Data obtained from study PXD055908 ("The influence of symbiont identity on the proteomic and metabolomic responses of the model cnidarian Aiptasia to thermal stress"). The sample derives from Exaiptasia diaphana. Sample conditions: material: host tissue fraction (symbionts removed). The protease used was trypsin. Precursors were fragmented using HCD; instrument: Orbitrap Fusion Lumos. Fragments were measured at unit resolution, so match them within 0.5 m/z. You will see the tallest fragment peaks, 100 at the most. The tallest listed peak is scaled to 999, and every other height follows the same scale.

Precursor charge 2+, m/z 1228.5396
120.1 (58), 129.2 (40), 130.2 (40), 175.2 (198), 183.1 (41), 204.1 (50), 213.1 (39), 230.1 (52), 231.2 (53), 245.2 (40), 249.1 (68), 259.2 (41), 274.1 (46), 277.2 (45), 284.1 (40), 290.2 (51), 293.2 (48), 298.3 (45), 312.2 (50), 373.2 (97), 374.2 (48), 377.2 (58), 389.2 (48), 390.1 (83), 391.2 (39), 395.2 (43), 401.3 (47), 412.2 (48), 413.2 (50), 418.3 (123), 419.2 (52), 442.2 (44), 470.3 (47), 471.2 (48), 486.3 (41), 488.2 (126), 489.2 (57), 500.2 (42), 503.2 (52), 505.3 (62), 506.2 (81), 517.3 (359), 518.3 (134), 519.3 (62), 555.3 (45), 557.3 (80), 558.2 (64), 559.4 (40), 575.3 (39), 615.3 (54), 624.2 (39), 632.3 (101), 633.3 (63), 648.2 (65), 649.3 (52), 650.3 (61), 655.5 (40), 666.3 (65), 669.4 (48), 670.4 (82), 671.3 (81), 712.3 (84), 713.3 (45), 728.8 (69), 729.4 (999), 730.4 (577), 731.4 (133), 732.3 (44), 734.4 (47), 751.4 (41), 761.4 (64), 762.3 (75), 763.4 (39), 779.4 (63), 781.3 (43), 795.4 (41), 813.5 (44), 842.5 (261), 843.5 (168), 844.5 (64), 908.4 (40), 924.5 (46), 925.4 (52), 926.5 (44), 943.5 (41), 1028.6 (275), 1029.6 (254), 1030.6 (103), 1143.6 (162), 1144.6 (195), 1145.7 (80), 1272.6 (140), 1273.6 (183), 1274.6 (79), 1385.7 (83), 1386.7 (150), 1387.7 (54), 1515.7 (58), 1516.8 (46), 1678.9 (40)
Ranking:
1) EFNDC[Carbamidomethyl]LYELEDWLPDVQDR [near certain]
Mods: carbamidomethylation on C5 | Monoisotopic mass: 2455.0638 Da | Protein: Dystonin-like (A0A913WYD5) | Protein positions: 5240-5258 | Precursor neutral mass: 2455.065 Da | Residues whose order the peaks leave open: E1-F2, Y7-E8
Annotated peaks: y_1 (175.2) | y_2 (290.2) | y_3 (418.3) | y_4 (517.3) | y_5 (632.3) | y_6 (729.4) | y_7 (842.5) | y_8 (1028.6) | y_9 (1143.6) | y_10 (1272.6) | y_11 (1385.7) | b_2 (277.2) | b_3 (391.2) | b_4 (506.2) | b_5 (666.3) | b_6 (779.4) | y_3-NH3 (401.3) | y_4-NH3 (500.2) | y_5-NH3 (615.3) | y_6-NH3 (712.3) | b_2-H2O (259.2) | b_3-H2O (373.2) | b_4-H2O (488.2) | b_5-H2O (648.2) | b_6-H2O (761.4) | b_6-NH3 (762.3) | b_7-H2O (924.5) | b_7-NH3 (925.4) | a_2 (249.1) | a_6 (751.4) | imm F (120.1) | y_4 iso1 (518.3) | y_6-NH3 iso1 (713.3) | y_6 iso1 (730.4) | b_6-NH3 iso1 (763.4) | y_7 iso1 (843.5)